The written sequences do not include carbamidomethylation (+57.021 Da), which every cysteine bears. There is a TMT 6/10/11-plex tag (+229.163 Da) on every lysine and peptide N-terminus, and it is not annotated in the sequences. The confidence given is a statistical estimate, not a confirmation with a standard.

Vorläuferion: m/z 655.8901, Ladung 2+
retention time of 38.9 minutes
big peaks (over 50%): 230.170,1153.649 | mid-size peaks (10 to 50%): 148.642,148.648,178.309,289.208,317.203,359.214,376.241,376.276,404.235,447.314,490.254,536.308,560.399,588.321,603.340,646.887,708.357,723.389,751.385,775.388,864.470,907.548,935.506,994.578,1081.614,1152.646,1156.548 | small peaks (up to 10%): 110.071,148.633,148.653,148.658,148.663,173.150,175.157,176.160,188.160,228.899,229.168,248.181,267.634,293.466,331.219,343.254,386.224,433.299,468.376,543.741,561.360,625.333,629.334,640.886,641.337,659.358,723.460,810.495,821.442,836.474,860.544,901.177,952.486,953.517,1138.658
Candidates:
- SSPSYLAK - very strong
PTMs: only the fixed ones; Monoisotopic mass: 1309.7647 Da; Intensity explained: 52%; Cleavages seen: 7 of 7; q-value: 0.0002
Peaks accounted for: tag ion at 230.170; a1 at 289.208; b1 at 317.203; a2 at 376.241; y1 at 376.276; b2-H2O at 386.224; b2 at 404.235; y2 at 447.314; y3 at 560.399; b4 at 588.321; p-H2O++ at 646.887; a5 at 723.389; y4 at 723.460; b5 at 751.385; y5 at 810.495; a6 at 836.474; b6 at 864.470; y6 at 907.548; b7 at 935.506; y7 at 994.578
Another precursor seems to contribute: EMLGDCK/2 at m/z 655.85, with b2 at 490.254; y2 at 536.308; b3 at 603.340; y4 at 708.357; b5 at 775.388; y5 at 821.442; y6 at 952.486

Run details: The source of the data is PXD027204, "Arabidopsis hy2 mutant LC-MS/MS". The sample comes from Arabidopsis thaliana. Experimental condition: strain: Col-4; material: seedlings; genotype: wild type; medium: half-strength Murashige and Skoog, 1% sucrose, agar; fraction: 5. Peptides were generated by digestion with trypsin. Mass spectrometer Orbitrap Fusion Lumos, fragmentation HCD.